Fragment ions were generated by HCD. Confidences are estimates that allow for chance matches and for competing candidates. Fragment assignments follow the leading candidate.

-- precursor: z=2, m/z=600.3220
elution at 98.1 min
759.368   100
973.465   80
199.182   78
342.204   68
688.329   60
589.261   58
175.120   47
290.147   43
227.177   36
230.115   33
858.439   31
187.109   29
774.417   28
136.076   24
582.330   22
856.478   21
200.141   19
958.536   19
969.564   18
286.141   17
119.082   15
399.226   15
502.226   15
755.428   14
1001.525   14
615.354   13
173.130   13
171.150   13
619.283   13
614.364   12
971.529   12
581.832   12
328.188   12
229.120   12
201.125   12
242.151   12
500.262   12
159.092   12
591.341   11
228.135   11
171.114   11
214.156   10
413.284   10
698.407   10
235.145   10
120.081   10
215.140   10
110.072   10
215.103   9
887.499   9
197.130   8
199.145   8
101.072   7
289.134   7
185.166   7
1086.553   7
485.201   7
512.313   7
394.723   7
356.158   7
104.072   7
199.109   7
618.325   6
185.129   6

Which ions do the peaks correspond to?
y1+ +R = 175.120; y2+ +D = 290.147; y4+ +PD = 502.226; y5+ +S = 589.261; y6+ +V = 688.329; y7+ +A = 759.368; y8+ +V = 858.439; y9+ +D = 973.465; y10+ +L = 1086.553; b2+ +LL = 227.177; b3+ +D = 342.204; b5+ +VA = 512.313; b7+ +VS = 698.407; y4-NH3+ = 485.201; a2+ = 199.182; internal VA = 171.114; internal VS = 187.109; internal LD-CO = 201.125; internal DV = 215.103; internal LD = 229.120; internal DVA = 286.141; internal LDV = 328.188; internal LDVA = 399.226

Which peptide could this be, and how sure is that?
LLDVAVSPDDR (99%)

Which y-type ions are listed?
y1, y2, y4, y5, y6, y7, y8, y9 and y10.

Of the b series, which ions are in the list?
b2, b3, b5 and b7.

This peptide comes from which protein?
tRNA (guanine-N(7)-)-methyltransferase non-catalytic subunit WDR4 (WDR4, P57081), residues 148 to 158.